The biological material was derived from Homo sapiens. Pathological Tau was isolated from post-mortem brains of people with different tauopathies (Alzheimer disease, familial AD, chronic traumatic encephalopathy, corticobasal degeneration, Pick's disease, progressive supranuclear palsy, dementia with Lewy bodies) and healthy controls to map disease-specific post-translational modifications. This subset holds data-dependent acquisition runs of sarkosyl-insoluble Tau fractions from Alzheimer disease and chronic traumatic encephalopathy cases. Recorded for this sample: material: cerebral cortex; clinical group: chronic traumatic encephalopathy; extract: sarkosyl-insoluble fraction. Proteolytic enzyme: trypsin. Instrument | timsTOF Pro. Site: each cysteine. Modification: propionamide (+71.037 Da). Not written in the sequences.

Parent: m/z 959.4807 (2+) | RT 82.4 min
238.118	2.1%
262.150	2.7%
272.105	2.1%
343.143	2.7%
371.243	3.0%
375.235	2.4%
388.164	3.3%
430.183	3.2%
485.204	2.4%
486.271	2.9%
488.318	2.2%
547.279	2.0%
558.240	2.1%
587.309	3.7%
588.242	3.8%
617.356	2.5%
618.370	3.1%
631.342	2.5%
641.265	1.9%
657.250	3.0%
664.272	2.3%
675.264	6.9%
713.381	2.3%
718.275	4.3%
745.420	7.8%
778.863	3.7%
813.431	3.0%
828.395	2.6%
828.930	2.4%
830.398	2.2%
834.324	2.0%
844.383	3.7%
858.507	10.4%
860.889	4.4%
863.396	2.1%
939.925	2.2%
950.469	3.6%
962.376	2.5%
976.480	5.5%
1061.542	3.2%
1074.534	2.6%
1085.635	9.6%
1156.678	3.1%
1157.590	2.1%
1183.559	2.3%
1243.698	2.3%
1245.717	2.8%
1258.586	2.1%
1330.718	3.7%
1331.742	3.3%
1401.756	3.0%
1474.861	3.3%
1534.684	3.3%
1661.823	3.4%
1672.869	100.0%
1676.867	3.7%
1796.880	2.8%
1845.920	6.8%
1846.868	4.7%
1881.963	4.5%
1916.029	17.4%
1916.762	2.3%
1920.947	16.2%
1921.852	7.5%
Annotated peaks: 262.150 -> y2 +SR | 375.235 -> y3 +L | 488.318 -> y4 +L | 617.356 -> y5 +E | 745.420 -> y6 +Q | 858.507 -> y7 +L | 1085.635 -> y9 +QV | 1156.678 -> y10 +A | 1243.698 -> y11 +S | 1330.718 -> y12 +S | 1401.756 -> y13 +A | 1672.869 -> y15 +PC | 343.143 -> b3 +ACP | 675.264 -> b6 +CAS | 657.250 -> b6-H2O | 950.469 -> precursor-H2O++ | 272.105 -> CP internal | 588.242 -> PCASSA internal
Leading candidate: ACPCASSAQVLQELLSR (99%)
Modifications: only the fixed ones
Molecular formula: C79H136N24O27S2
Error: +1.1 ppm
Share of listed intensity explained: 50%
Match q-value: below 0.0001
Source protein: Tenascin-R (TNR, Q92752)
Protein positions: 124-140
Taxon: Homo sapiens